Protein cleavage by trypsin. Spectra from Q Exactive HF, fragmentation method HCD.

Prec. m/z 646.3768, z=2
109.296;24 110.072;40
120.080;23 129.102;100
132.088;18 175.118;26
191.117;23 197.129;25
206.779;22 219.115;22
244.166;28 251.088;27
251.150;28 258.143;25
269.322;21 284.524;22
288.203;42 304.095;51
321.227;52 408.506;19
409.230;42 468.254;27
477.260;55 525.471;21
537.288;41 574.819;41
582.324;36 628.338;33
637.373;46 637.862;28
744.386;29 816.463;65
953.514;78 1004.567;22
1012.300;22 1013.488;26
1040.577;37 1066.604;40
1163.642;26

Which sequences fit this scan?
#1 KPLHTALNELR, probability 99%

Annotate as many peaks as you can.
mz,ion
175.118,y1
288.203,y2
816.463,y7
953.514,y8
477.260,y8 2+
1066.604,y9
1163.642,y10
582.324,y10 2+
1004.567,b9
468.254,y8-H2O 2+
321.227,b3-H2O
637.373,precursor-H2O 2+
637.862,precursor-NH3 2+
251.150,internal LH
110.072,imm(H)

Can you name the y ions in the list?
y1, y2, y7, y8, y9 and y10.

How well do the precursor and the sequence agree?
By calculation the m/z is 646.3777, which means an error of -1.4 ppm.

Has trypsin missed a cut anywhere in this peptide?
Missed sites: 0.

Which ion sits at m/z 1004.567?
At m/z 1004.567 the ion is b9, which denotes the first 9 residues (KPLHTALNE), charge 1+.